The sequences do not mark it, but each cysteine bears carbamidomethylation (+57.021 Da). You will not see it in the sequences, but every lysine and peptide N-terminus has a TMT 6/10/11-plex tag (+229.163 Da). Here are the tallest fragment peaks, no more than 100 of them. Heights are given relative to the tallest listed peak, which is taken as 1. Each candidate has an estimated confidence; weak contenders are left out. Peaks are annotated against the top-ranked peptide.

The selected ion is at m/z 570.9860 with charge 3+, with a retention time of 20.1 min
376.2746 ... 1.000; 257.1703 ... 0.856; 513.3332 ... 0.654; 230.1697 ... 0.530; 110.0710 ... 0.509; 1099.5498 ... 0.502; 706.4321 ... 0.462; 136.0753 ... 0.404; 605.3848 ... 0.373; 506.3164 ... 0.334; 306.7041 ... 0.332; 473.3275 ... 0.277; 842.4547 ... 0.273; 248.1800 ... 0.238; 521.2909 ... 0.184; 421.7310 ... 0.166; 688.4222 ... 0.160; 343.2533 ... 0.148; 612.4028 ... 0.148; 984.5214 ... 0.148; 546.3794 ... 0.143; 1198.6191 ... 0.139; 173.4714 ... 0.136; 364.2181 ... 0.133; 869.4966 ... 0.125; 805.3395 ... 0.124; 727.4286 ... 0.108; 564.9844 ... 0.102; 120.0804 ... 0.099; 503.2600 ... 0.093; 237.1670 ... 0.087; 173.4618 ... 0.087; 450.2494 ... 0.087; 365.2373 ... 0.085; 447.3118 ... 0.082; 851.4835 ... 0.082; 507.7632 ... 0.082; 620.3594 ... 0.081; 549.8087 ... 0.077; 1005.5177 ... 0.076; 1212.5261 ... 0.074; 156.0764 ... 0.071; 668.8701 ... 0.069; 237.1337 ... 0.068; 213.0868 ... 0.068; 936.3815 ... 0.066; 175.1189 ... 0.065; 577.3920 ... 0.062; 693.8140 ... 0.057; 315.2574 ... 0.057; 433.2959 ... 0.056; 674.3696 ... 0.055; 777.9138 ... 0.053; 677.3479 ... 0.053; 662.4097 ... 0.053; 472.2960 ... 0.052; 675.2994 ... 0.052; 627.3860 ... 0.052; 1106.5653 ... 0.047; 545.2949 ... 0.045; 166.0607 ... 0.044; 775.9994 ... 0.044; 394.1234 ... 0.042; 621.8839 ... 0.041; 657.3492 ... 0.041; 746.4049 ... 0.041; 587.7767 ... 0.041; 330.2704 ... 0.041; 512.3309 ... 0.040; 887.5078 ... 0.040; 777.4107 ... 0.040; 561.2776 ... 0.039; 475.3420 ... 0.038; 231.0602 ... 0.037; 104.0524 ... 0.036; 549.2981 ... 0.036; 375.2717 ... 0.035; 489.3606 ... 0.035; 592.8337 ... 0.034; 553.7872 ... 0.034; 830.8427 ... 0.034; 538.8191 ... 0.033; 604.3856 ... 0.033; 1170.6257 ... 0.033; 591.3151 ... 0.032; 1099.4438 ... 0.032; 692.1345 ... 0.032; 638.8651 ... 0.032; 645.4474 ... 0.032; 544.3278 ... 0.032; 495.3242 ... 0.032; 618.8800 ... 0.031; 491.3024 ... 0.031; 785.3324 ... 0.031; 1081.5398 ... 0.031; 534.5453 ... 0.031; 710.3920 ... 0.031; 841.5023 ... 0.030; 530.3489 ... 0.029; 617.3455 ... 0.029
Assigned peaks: y(1) +K = 376.2746, y(2) +H = 513.3332, y(2)(2+) = 257.1703, y(3) +V = 612.4028, y(3)(2+) = 306.7041, y(4) +D = 727.4286, y(4)(2+) = 364.2181, y(5) +N(+0.98) = 842.4547, y(5)(2+) = 421.7310, y(6) +Y = 1005.5177, y(6)(2+) = 503.2600, y(7) +T = 1106.5653, y(7)(2+) = 553.7872, b(1) +L = 343.2533, b(2) +Y = 506.3164, b(3) +V = 605.3848, b(4) +T = 706.4321, b(5) +Y = 869.4966, b(6) +N(+0.98) = 984.5214, b(7) +D = 1099.5498, b(8) +V = 1198.6191, y(2)-H2O = 495.3242, b(4)-H2O = 688.4222, b(5)-H2O = 851.4835, b(7)-H2O = 1081.5398, a(1) = 315.2574, a(3) = 577.3920, a(5) = 841.5023, a(8) = 1170.6257, prec-H2O(3+) = 564.9844, int N(+0.98)D = 231.0602, int VH = 237.1337, int YN(+0.98)D = 394.1234, imm H = 110.0710, imm Y = 136.0753, intact tag = 230.1697
Candidate: LYVTYN(+0.98)DVHK
Certainty: 0.99
PTMs: deamidation on N6 | Precursor error: -1.9 ppm | Bonds covered: 9 of 9 | Protein: Xanthine phosphoribosyltransferase-like protein (CTHT_0044900, G0S983) | Order taken from the database: none

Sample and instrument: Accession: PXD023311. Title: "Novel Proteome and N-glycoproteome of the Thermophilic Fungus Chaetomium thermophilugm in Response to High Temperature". The specimen is from Thermochaetoides thermophila. Sample conditions: strain: CGMCC 3.17990; material: mycelium; medium: CCM medium; time: 3 days growth; temperature: 30, 50 and 55 °C mixed in one TMT set; fraction: 1. The protease used was trypsin. Fragmentation: HCD; instrument: Q Exactive Plus.